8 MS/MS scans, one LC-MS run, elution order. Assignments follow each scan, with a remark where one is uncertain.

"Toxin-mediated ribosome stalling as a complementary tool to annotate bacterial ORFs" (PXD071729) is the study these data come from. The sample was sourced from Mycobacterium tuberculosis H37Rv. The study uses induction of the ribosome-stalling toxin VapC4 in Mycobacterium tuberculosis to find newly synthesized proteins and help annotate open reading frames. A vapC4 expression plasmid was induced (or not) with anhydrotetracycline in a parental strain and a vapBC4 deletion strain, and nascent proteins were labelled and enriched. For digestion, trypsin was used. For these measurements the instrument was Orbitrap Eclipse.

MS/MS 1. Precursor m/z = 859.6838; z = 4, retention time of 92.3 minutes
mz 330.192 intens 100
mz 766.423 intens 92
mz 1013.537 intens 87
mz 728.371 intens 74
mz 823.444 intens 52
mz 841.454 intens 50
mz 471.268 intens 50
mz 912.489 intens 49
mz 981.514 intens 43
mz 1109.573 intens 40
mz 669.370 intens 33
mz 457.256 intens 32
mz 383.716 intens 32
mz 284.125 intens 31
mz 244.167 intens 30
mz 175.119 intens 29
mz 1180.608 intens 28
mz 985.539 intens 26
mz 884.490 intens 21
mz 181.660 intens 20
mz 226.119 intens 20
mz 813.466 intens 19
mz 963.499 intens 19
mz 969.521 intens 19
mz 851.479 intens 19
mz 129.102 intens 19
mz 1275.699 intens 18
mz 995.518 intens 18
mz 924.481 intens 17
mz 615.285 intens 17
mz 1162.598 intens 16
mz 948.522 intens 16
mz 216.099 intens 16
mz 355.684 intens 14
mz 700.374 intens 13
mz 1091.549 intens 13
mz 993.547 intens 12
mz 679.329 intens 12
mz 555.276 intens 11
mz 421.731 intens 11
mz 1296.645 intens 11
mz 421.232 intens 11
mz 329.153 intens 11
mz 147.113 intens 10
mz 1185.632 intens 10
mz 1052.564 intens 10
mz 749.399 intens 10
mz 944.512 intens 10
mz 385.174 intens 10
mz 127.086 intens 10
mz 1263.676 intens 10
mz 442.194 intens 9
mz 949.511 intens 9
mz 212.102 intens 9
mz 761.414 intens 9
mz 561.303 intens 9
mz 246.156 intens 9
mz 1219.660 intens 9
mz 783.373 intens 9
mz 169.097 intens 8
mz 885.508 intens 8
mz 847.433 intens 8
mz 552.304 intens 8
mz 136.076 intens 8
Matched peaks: internal-PA (169.097); y1 (175.119); internal-SQ (216.099); internal-PGA (226.119); y2 (246.156); internal-PAD (284.125); b3 (329.153); b7-H2O^2 (355.684); y8^2 (383.716); internal-TPAD (385.174); b8^2 (421.232); b8^2 13C (421.731); internal-PADTG (442.194); y5 (471.268); internal-PADTGL (555.276); b6 (615.285); y7 (669.370); a7 (700.374); b7 (728.371); y8-NH3 (749.399); y8 (766.423); y9 (823.444); b8 (841.454); b9 (912.489); y11-H2O (963.499); y11 (981.514); a10 (985.539); b10-H2O (995.518); b10 (1013.537); y13-H2O (1091.549); y13 (1109.573); y14-H2O (1162.598); y14 (1180.608); b13 (1296.645)
Leading candidate: RGDNATLLATPADTGLSQSESGIAGAGTGPPTPGAAR
Confidence: 0.99
Modifications: none
Explained intensity: 66%
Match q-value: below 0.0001
Order taken from the database: R1-D3, N4-T6, P11-D13, T14-I23, G25-A26, G27-T28, P31-T32, P33-A35

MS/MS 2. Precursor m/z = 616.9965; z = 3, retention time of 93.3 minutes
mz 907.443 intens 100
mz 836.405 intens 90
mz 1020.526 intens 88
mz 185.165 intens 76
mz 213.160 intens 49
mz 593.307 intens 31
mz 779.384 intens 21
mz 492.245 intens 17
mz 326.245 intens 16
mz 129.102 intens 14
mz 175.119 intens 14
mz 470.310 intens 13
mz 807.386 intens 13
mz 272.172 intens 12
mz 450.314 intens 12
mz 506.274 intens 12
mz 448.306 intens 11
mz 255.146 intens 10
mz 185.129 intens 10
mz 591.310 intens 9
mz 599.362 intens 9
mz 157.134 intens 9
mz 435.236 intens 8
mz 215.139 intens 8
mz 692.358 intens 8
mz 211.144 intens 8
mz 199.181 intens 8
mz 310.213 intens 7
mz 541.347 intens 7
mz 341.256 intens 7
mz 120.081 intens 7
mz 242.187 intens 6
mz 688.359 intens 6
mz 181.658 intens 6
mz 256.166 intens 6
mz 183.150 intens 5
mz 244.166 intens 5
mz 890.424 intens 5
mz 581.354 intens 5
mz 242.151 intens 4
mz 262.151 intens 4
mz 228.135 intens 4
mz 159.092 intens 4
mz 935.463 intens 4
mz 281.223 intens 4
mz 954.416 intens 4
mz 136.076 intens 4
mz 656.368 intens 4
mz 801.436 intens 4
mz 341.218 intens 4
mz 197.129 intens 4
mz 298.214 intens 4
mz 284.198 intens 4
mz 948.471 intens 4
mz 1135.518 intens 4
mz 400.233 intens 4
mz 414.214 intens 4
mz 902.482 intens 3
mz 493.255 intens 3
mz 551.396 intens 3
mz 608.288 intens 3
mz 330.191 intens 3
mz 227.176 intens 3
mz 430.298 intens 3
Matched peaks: y1 (175.119); b4-NH3^2 (211.144); b2 (242.187); y2 (262.151); b3 (341.256); y4 (492.245); b5 (551.396); y5 (591.310); y6 (692.358); y7 (807.386); y8-CH4SO (890.424); y8 (954.416); y11-CH4SO (1135.518)
Leading candidate: LKVPLVSSAM(+15.99)DTVTESR
Confidence: 0.90
Modifications: oxidation on M10
Explained intensity: 12%
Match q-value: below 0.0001
Order taken from the database: L1-K2, P4-L5, V6-A9, T14-E15
Another precursor seems to contribute: VIIAGWSAYPR, charge 2, m/z 616.84; its peaks: b2 (213.160); y2 (272.172); b3 (326.245); y3 (435.236); y4 (506.274); y5 (593.307); y6 (779.384); y7 (836.405); y8 (907.443); y9 (1020.526)

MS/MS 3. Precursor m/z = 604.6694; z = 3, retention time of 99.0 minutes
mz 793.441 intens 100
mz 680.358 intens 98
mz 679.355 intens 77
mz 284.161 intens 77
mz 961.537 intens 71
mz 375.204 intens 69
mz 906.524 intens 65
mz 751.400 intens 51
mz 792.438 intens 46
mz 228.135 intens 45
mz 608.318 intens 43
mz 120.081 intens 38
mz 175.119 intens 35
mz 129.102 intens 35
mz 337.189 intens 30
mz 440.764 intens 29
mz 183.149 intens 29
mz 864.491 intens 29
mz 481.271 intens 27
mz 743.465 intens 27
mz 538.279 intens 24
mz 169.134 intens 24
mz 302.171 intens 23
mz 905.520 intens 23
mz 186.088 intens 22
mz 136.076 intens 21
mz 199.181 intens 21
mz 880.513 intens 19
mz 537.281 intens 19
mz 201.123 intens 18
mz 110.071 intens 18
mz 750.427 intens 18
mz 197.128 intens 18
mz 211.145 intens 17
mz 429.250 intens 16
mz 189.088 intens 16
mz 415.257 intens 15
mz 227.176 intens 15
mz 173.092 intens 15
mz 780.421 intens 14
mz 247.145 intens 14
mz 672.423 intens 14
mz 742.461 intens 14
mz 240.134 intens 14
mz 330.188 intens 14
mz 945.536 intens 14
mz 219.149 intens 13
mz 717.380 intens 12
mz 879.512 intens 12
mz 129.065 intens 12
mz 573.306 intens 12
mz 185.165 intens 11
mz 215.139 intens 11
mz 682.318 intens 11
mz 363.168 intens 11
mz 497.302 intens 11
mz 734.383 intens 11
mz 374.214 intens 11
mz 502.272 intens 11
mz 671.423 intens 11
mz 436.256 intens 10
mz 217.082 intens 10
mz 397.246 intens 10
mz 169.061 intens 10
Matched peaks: y1-H2O (129.102); immonium Y (136.076); y8^2 (481.271); b8-H2O (734.383); y6 (751.400); y7 (864.491); y8 (961.537)
Leading candidate: NSPVPVGTVPIYQALEK
Confidence: 0.60

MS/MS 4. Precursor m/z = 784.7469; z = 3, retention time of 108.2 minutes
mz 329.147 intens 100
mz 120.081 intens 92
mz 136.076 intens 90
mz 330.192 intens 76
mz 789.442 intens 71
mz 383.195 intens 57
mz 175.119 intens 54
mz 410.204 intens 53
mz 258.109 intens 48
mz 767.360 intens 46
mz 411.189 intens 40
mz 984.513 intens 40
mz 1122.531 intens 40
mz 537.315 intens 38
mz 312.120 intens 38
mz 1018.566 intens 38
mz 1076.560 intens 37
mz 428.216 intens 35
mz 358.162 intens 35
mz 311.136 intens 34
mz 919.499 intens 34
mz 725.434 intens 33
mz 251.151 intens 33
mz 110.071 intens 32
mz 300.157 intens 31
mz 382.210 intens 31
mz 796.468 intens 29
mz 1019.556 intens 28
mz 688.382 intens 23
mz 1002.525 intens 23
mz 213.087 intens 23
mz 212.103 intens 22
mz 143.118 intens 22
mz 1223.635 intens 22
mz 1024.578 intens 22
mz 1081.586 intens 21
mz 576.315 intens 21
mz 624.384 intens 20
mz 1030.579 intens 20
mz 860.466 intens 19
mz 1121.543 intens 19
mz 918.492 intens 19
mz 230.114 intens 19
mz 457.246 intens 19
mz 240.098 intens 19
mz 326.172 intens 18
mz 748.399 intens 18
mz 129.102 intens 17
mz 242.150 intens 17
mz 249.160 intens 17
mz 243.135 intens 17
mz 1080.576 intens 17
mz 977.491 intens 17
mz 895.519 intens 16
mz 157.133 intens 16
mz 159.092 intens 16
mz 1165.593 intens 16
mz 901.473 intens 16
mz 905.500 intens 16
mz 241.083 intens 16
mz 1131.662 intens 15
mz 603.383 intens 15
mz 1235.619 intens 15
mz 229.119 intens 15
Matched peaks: immonium H (110.071); immonium Y (136.076); y1 (175.119); internal-ATG-H2O (212.103); internal-ATG (230.114); b2 (251.151); internal-EVA (300.157); internal-PDL (326.172); b3-H2O (330.192); internal-PM(+15.99)VI (457.246); b5 (576.315); y6-CH4SO (624.384); y6 (688.382); y7-CH4SO (725.434); y8-CH4SO (796.468); y8 (860.466); b8 (901.473); b9-H2O (984.513); b9 (1002.525); y10-CH4SO (1024.578); b10 (1165.593)
Leading candidate: LHPDLPDLTYVEVATGPM(+15.99)VIR
Confidence: 0.90
Modifications: oxidation on M18
Explained intensity: 33%
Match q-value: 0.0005
Order taken from the database: L1-H2, P3-L5, P6-L8, V11-V13, A14-T15, G16-I20

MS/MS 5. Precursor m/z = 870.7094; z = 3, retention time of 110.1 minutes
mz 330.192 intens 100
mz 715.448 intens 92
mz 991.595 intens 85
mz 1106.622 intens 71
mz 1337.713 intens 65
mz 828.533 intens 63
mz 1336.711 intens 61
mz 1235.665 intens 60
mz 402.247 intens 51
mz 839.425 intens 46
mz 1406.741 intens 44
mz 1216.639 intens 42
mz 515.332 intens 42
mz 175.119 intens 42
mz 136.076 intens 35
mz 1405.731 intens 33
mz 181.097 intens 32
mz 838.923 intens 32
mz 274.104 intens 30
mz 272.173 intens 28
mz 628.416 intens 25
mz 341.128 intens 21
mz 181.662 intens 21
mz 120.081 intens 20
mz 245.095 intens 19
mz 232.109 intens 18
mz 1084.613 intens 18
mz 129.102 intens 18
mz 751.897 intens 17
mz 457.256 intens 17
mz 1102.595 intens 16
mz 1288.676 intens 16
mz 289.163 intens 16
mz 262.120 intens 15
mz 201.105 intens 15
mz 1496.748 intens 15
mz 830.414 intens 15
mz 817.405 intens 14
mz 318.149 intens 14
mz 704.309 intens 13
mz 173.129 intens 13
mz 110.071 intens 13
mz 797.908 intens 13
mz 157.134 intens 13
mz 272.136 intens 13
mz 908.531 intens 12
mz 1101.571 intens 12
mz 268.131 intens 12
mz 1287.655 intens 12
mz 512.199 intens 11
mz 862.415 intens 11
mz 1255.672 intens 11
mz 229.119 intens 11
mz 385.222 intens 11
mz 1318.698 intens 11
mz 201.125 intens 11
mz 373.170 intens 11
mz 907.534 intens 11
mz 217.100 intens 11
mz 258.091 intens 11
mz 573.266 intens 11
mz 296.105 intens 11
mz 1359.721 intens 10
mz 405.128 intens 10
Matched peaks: immonium F (120.081); immonium Y (136.076); y1 (175.119); b2-NH3 (245.095); b2 (262.120)
Leading candidate: FNEVAELMATDYTDELM(+15.99)EEMGR
Confidence: 0.35
Also possible: FNEVAELM(+15.99)ATDYTDELMEEMGR [0.10]; FNEVAELMATDYTDELMEEM(+15.99)GR [0.10]
Another precursor seems to contribute: M(+15.99)PC(+57.02)TEDYLSLILNR, charge 2, m/z 870.92; its peaks: y2 (289.163); y3 (402.247); b3 (405.128); y4 (515.332); y5 (628.416); y6 (715.448); y7 (828.533); y8 (991.595); y9 (1106.622); y10 (1235.665); y11 (1336.711); y12 (1496.748)

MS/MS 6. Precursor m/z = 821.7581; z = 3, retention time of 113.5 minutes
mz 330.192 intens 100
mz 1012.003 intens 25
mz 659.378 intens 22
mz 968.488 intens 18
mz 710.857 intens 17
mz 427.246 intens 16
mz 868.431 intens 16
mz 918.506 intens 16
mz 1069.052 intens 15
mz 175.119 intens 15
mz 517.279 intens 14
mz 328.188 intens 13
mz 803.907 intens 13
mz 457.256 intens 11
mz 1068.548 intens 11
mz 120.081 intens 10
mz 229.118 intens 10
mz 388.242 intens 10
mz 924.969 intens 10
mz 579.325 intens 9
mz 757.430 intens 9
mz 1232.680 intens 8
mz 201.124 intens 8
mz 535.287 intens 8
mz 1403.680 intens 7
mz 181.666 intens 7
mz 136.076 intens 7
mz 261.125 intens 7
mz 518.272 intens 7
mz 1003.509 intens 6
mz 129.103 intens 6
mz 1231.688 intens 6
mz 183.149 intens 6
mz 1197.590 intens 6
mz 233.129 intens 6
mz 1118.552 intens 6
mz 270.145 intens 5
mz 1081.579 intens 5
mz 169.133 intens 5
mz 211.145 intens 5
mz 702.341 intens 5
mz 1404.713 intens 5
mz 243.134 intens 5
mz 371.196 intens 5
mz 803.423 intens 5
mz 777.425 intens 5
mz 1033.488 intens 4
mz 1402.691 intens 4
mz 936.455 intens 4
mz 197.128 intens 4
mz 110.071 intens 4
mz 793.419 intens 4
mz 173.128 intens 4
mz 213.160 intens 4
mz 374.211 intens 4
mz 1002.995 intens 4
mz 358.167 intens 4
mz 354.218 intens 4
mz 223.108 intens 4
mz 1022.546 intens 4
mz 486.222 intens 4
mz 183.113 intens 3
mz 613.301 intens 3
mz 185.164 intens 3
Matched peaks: immonium Y (136.076); y1 (175.119); a2 (201.124); b2 (229.118); y4-H2O^2 (243.134); b3 (328.188); y3 (388.242); y12-NH3^2 (702.341); y12^2 (710.857); y14^2 (803.907); y15^2 (868.431); y16^2 (924.969); y17^2 (968.488); y18-H2O^2 (1002.995); y18^2 (1012.003); y19^2 (1068.548); y19^2 13C (1069.052); y12-H2O (1402.691); y12-NH3 (1403.680)
Leading candidate: LDVLSSLESVPVC(+57.02)VGYEIDGRR
Confidence: 0.90
Modifications: carbamidomethylation on C13
Explained intensity: 36%
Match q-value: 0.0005
Order taken from the database: L1-D2, S9-V10, P11-D19, G20-R21

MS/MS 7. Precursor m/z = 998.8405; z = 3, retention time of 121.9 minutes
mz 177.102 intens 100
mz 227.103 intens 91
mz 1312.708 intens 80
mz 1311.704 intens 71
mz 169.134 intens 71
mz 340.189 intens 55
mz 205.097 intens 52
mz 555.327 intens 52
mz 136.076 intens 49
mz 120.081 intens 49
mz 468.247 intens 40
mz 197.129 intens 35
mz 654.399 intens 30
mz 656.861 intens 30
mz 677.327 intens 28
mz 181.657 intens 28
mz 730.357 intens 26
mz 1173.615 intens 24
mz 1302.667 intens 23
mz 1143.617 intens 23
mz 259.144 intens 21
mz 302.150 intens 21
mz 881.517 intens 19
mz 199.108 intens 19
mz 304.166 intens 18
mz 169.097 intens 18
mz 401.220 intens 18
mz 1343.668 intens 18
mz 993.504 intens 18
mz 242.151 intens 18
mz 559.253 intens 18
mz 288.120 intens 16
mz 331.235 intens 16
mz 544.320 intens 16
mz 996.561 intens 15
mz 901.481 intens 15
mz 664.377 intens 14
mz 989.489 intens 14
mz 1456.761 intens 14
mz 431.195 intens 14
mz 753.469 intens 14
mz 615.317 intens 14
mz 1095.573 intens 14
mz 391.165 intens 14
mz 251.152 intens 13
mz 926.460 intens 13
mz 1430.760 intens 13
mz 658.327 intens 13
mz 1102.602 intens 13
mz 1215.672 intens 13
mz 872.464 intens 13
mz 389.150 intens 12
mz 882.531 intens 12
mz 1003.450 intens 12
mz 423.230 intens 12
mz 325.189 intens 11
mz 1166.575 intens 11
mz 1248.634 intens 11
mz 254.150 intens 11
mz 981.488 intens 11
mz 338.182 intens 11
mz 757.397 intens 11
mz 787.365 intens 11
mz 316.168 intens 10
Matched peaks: immonium F (120.081); immonium Y (136.076); a2 (177.102); b2 (205.097); b3 (304.166); internal-PAF (316.168); y3 (331.235); internal-SHL (338.182); internal-PEI (340.189); internal-QFD (391.165); b4 (401.220); internal-PAFD (431.195); internal-PEIQ (468.247); y5 (555.327); internal-PAFDQ (559.253); internal-PEIQF (615.317); y6 (654.399); y7 (753.469); y8 (881.517); y9 (996.561); y10 (1143.617); y12 (1311.704); y12 13C (1312.708); y13-H2O (1456.761)
Leading candidate: GFVPVPEIQFDGFSYPAFDQVVSHLAK
Confidence: 0.90
Modifications: none
Explained intensity: 50%
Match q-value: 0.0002
Order taken from the database: G1-F2, V5-Y15, P16-A17, S23-H24, L25-K27

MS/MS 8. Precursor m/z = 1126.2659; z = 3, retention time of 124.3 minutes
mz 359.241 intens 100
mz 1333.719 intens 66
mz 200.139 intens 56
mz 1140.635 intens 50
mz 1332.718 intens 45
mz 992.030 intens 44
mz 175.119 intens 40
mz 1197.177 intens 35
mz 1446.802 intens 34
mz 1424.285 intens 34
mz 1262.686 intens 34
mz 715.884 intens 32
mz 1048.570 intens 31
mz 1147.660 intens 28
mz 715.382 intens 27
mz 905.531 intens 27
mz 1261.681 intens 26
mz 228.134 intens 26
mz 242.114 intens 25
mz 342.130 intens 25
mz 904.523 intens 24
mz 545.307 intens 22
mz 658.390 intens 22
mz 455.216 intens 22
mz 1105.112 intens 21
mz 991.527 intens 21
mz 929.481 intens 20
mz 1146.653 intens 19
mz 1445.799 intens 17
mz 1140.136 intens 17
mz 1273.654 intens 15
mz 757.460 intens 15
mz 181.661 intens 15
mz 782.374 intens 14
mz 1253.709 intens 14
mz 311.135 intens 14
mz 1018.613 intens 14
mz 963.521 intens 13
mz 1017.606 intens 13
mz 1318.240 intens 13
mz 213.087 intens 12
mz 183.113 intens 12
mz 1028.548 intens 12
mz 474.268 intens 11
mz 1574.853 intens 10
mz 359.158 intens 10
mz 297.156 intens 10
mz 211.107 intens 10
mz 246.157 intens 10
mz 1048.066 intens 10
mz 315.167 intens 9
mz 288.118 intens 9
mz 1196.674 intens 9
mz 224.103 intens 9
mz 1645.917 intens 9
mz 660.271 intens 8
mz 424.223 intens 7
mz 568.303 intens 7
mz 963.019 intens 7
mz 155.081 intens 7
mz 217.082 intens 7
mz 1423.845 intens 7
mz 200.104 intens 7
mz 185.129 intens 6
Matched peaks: y1 (175.119); a2 (200.139); b2-NH3 (211.107); b2 (228.134); internal-TDA (288.118); b3-H2O (297.156); b3 (315.167); internal-PDE (342.130); y3 (359.241); internal-PDEL (455.216); y4 (474.268); internal-PDELI (568.303); y13^2 (715.382); y13^2 13C (715.884); y18^2 (963.019); y18^2 13C (963.521); y19^2 (991.527); y19^2 13C (992.030); y20^2 (1048.066); y22^2 (1140.136); y23^2 (1196.674); y12 (1273.654)
Leading candidate: NLSTDPDELIALLGPVLADRPAFTGQPTDALR
Confidence: 0.90
Modifications: none
Explained intensity: 39%
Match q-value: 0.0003
Order taken from the database: N1-L2, T4-L9, A11-L12, P15-D19, P21-T28, A30-L31